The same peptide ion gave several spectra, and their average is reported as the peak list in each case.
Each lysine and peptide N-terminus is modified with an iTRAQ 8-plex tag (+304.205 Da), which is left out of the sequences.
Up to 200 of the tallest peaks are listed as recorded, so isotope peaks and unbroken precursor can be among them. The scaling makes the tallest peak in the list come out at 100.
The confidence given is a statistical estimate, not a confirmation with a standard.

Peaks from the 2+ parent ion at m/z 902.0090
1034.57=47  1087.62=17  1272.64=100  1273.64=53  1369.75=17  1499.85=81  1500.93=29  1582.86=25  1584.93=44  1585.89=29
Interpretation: LIGESNDYVGK
Conf.: about even, 60%
Could also be: -
Identified fragments: 1272.64: y9+, 1273.64: y9+ isotope

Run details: Origin (species): Arabidopsis thaliana. Spectra were acquired by CID fragmentation. Low-resolution MS/MS; allow 0.5 m/z on fragment masses.